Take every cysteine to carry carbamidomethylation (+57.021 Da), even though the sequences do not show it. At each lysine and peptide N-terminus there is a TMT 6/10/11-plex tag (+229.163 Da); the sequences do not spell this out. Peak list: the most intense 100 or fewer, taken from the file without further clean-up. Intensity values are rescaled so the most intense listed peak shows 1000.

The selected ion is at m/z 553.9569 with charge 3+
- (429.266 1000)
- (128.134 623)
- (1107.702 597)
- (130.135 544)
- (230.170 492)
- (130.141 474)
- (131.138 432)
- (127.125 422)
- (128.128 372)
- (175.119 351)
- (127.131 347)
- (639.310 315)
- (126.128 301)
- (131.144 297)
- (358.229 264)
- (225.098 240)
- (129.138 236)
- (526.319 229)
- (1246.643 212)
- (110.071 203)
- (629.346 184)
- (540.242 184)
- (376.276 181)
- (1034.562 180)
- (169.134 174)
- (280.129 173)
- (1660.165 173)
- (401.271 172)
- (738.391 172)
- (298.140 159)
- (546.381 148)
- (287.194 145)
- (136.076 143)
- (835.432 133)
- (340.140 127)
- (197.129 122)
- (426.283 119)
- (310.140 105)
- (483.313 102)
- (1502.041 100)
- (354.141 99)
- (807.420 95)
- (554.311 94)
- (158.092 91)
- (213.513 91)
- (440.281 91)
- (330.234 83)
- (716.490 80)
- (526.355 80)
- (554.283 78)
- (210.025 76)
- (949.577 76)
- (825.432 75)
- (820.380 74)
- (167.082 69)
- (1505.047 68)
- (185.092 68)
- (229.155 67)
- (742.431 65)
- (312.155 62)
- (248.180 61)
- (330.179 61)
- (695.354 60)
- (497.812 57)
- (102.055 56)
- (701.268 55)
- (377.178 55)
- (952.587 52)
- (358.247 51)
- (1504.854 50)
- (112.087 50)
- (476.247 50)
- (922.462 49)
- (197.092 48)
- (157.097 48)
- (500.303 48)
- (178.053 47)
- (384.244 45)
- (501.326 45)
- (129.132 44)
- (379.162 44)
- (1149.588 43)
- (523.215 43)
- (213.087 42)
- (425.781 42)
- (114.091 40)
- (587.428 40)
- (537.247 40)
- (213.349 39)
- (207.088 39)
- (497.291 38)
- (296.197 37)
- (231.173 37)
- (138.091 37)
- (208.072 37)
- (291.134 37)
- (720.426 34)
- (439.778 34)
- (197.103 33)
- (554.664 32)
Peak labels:
175.12: y1
377.18: y3
540.24: y4
639.31: y5
835.43: y7
922.46: y8
287.19: b1
358.23: b2
429.27: b3
526.32: b4
825.43: b7
158.09: y1-NH3
523.22: y4-NH3
807.42: b7-H2O
330.23: a2
401.27: a3
296.20: PVV internal
310.14: PPD internal
112.09: imm. R-NH3
136.08: imm. Y
230.17: intact tag
126.13: tag reporter
127.13: tag reporter
127.13: tag reporter
128.13: tag reporter
128.13: tag reporter
129.13: tag reporter
129.14: tag reporter
130.14: tag reporter
130.14: tag reporter
131.14: tag reporter
131.14: tag reporter
231.17: intact tag 13C
Proposed peptide: GAAPPDSPVVYSDR
Chance of being right: 0.99
Formula: C70[13C]4H115N18[15N]O24; Calculated mass: 1658.8467 Da; Backbone bonds with an ion: 10 of 13; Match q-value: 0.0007; Source protein: LIM and cysteine-rich domains protein 1 (LMCD1, Q9NZU5); Observed mass: 1658.849 Da; Residues the ladder does not order: P5-D6, P8-V9, S12-D13

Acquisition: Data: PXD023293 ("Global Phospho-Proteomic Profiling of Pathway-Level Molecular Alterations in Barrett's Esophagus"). The material is from Homo sapiens. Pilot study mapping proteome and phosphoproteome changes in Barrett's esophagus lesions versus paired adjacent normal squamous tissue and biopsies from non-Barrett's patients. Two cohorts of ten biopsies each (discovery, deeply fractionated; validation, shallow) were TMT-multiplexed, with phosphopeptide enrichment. Experimental condition: material: esophageal biopsy; multiplexed: Barrett's esophagus, paired adjacent normal and non-Barrett's control biopsies. Digestion was done with trypsin. Recorded on Q Exactive HF-X. Processing: isotope clusters collapsed and converted to charge 1; other peaks left as measured.